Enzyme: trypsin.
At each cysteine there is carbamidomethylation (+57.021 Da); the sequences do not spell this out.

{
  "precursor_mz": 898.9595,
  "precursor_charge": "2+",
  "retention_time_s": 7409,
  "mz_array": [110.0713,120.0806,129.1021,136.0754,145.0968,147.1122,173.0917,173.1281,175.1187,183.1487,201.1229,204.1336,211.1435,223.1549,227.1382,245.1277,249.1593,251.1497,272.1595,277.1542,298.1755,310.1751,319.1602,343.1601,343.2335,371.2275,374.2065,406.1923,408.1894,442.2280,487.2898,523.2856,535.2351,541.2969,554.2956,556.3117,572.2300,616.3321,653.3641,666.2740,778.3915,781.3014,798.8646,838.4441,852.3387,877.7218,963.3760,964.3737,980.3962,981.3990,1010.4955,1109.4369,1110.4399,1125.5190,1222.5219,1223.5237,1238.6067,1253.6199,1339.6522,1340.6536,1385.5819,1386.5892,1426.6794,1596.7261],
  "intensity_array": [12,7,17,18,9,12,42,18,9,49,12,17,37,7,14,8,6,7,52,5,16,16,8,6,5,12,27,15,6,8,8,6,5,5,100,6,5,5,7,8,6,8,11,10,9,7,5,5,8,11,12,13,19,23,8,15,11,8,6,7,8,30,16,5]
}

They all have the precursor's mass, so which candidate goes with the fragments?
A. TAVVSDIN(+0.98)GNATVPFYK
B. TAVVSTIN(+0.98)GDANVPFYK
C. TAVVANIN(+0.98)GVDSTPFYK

Answer: B, TAVVSTIN(+0.98)GDANVPFYK.

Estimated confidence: 0.99
Peak assignments:
| m/z | ion |
|---|---|
| 147.1122 | y1 +K |
| 310.1751 | y2 +Y |
| 554.2956 | y4 +PF |
| 653.3641 | y5 +V |
| 838.4441 | y7 +AN |
| 1010.4955 | y9 +GD |
| 1125.5190 | y10 +N(+0.98) |
| 1238.6067 | y11 +I |
| 1339.6522 | y12 +T |
| 1426.6794 | y13 +S |
| 173.0917 | b2 +TA |
| 272.1595 | b3 +V |
| 371.2275 | b4 +V |
| 1340.6536 | b14 |
| 129.1021 | y1-H2O |
| 541.2969 | b6-H2O |
| 145.0968 | a2 |
| 343.2335 | a4 |
| 245.1277 | internal-PF |
| 408.1894 | internal-PFY |
| 120.0806 | imm F |
| 136.0754 | imm Y |